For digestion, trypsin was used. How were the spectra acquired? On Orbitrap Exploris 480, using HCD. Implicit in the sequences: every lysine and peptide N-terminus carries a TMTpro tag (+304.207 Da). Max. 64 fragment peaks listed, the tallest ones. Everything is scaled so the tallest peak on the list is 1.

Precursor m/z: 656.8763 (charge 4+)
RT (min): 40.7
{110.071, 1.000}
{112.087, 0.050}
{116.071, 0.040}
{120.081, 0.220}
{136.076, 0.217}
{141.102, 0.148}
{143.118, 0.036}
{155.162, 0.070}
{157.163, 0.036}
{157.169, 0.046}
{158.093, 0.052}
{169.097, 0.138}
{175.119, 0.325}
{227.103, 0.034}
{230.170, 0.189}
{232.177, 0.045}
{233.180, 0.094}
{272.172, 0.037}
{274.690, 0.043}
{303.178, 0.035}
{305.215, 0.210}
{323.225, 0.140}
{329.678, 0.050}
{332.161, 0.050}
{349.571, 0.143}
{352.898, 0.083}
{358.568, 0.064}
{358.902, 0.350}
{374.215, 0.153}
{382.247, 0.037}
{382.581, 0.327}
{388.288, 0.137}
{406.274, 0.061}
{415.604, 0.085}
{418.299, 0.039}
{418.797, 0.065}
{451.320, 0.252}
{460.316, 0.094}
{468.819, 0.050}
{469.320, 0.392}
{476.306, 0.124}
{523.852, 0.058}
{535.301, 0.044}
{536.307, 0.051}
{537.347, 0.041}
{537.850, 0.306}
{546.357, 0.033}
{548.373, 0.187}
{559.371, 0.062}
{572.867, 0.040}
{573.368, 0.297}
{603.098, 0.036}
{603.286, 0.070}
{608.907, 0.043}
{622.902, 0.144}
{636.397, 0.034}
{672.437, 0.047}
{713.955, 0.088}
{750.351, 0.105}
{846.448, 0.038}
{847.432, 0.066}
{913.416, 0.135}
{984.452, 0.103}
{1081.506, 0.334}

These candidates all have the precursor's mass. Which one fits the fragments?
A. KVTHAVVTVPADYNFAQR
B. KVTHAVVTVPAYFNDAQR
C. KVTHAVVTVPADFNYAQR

Pick B, KVTHAVVTVPAYFNDAQR.

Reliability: 99%
Identified fragments: [(110.07, "immonium H"), (469.32, "b3++"), (358.90, "b4+++"), (1081.51, "y9"), (382.58, "b5+++"), (175.12, "y1"), (537.85, "b4++"), (573.37, "b5++"), (120.08, "immonium F"), (136.08, "immonium Y"), (305.22, "whole tag"), (374.22, "y3"), (141.10, "int PA-CO"), (622.90, "b6++"), (169.10, "int PA"), (913.42, "y7"), (750.35, "y6"), (984.45, "y8"), (460.32, "b3-H2O++"), (713.96, "b8-H2O++"), (415.60, "b6+++"), (603.29, "y5"), (418.80, "b2++"), (158.09, "y1-NH3"), (332.16, "int PAY"), (112.09, "immonium R-NH3"), (672.44, "b7++"), (303.18, "y2")]